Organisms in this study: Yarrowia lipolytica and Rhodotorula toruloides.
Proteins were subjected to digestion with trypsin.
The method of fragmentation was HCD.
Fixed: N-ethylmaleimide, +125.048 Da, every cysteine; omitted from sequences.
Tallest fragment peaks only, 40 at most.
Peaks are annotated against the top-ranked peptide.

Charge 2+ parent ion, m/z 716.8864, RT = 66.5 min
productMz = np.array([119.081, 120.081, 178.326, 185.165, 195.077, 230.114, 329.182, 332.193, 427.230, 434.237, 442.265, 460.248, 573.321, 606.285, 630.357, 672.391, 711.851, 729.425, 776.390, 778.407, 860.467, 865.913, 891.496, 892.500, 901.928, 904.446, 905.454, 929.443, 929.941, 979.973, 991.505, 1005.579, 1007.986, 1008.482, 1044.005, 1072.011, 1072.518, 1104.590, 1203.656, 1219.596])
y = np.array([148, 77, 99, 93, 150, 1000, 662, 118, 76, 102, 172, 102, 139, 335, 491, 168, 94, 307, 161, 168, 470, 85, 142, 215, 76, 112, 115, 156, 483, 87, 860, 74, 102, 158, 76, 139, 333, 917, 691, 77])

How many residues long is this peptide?
Length: 14 residues.

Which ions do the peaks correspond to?
230.114 b2, 1104.590 y11, 991.505 y10, 1203.656 y12, 329.182 b3, 630.357 y7, 860.467 y9, 729.425 y8, 442.265 b4, 332.193 y4, 460.248 y5

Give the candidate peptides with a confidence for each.
1) TQVIMMVGLQGAGK, 99%
Looks chimeric with: LIADRDDRDEQPASFAGVGAGLGDTASR, charge 4, m/z 715.85; its peaks: 434.237 y4, 606.285 y6, 776.390 y8, 904.446 y10